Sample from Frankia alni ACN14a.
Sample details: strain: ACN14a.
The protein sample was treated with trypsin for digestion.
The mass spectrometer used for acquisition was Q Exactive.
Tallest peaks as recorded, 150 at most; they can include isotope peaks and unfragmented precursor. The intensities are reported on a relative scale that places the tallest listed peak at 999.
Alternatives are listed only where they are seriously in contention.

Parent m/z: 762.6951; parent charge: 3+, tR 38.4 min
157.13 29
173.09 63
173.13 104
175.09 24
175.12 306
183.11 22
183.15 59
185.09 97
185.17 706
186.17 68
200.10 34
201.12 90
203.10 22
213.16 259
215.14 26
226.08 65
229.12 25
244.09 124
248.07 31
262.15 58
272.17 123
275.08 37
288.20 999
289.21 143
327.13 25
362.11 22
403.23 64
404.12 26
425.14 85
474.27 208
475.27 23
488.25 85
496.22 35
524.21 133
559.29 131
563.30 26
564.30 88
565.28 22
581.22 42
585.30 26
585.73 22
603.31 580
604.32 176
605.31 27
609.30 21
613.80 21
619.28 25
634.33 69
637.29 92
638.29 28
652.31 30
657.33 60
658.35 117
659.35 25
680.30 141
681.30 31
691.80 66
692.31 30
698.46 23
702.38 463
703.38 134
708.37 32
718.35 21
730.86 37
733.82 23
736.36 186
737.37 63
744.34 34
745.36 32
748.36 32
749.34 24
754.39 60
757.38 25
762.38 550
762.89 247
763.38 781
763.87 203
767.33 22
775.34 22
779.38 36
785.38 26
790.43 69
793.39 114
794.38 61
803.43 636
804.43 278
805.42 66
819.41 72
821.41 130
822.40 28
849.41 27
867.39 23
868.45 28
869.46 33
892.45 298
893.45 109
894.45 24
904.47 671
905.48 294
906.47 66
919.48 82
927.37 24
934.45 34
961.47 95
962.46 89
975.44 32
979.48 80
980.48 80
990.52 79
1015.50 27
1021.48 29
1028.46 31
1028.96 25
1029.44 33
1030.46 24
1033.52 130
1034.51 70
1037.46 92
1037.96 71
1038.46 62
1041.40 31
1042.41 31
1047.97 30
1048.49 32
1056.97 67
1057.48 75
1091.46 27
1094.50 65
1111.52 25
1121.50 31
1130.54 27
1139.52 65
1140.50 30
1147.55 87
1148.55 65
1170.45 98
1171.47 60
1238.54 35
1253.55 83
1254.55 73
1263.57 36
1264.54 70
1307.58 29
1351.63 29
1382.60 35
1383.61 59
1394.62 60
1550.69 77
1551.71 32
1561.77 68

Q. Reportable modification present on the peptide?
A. Yes. Mods: carbamidomethylation on C11.

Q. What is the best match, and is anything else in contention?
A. LVDGDHVGVSC[Carbamidomethyl]NETTVEADLR (0.99)

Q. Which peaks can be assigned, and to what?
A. 175.12 [y1], 288.20 [y2], 403.23 [y3], 474.27 [y4], 603.31 [y5], 702.38 [y6], 803.43 [y7], 904.47 [y8], 1033.52 [y9], 1147.55 [y10], 1307.58 [y11], 1394.62 [y12], 1037.46 [y19 2+], 213.16 [b2], 637.29 [b6], 736.36 [b7], 793.39 [b8], 892.45 [b9], 979.48 [b10], 1139.52 [b11], 1253.55 [b12], 1382.60 [b13], 691.80 [b13 2+], 585.30 [y5-H2O], 1015.50 [y9-H2O], 1130.54 [y10-NH3], 565.28 [y10-H2O 2+], 1028.46 [y19-H2O 2+], 718.35 [b7-H2O], 961.47 [b10-H2O], 1121.50 [b11-H2O], 733.82 [b14-NH3 2+], 1047.97 [b20-NH3 2+], 185.17 [a2], 609.30 [a6], 708.37 [a7], 1111.52 [a11], 173.13 [internal TV-CO], 183.11 [internal TV-H2O], 185.09 [internal TT-H2O], 201.12 [internal TV], 203.10 [internal TT], 226.08 [internal NE-H2O], 229.12 [internal VE], 244.09 [internal NE], 248.07 [internal SC[Carbamidomethyl]], 275.08 [internal C[Carbamidomethyl]N], 362.11 [internal SC[Carbamidomethyl]N], 404.12 [internal C[Carbamidomethyl]NE], 425.14 [internal DGDH], 186.17 [a2 isotope], 289.21 [y2 isotope], 475.27 [y4 isotope], 604.32 [y5 isotope], 605.31 [y5 2nd isotope], 638.29 [b6 isotope], 692.31 [b13 2+ isotope], 703.38 [y6 isotope], 737.37 [b7 isotope], 804.43 [y7 isotope], 805.42 [y7 2nd isotope], 893.45 [b9 isotope], 894.45 [b9 2nd isotope], 905.48 [y8 isotope], 962.46 [b10-H2O isotope], 980.48 [b10 isotope], 1028.96 [y19-H2O 2+ isotope], 1034.51 [y9 isotope], 1037.96 [y19 2+ isotope], 1038.46 [y19 2+ 2nd isotope], 1148.55 [y10 isotope], 1254.55 [b12 isotope], 1383.61 [b13 isotope]

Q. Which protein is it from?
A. Glycine dehydrogenase (decarboxylating) (gcvP, Q0RBX3), residues 481 to 501.

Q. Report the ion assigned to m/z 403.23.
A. The peak at m/z 403.23 is the ion y3, which here means the last 3 residues (DLR), charge 1+.

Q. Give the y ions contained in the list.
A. y1, y2, y3, y4, y5, y6, y7, y8, y9, y10, y11, y12 and y19.

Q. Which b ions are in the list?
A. b2, b6, b7, b8, b9, b10, b11, b12 and b13.